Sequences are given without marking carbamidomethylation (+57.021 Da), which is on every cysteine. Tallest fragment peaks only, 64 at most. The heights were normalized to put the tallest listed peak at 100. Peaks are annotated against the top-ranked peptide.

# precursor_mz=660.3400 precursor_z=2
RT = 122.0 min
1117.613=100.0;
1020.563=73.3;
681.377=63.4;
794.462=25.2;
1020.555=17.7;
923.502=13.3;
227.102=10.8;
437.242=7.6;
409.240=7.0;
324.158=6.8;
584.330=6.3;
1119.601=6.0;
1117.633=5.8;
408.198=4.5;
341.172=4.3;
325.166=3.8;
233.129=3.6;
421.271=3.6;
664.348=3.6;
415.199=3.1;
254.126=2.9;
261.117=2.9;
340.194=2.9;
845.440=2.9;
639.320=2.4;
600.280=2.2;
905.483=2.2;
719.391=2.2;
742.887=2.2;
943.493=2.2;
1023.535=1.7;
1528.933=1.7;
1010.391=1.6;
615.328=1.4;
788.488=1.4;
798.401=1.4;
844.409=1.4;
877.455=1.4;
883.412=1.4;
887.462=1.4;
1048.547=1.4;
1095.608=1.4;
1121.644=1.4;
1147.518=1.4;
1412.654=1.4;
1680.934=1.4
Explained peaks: y4 584.330; y5 681.377; y6 794.462; y7 923.502; y8 1020.555; y9 1117.613; y5-NH3 664.348; y7-H2O 905.483; int PE 227.102; int PPE 324.158; int PYF 408.198; int PPEL 437.242
Top candidate: DSPPELPYFVR
Est. probability: 0.99
Modified residues: none
Error: +7.3 ppm
Bonds covered: 6 of 10
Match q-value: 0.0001
Taxon: Xenopus laevis

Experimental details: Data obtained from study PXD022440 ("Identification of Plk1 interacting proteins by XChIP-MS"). Derived from Xenopus laevis. The sample: material: chromatin immunoprecipitate from sperm nuclei replicated in egg extract; extract: formaldehyde cross-linked chromatin immunoprecipitation, in-gel tryptic digest. The proteins were cleaved with trypsin. Instrument of acquisition: TripleTOF 4600.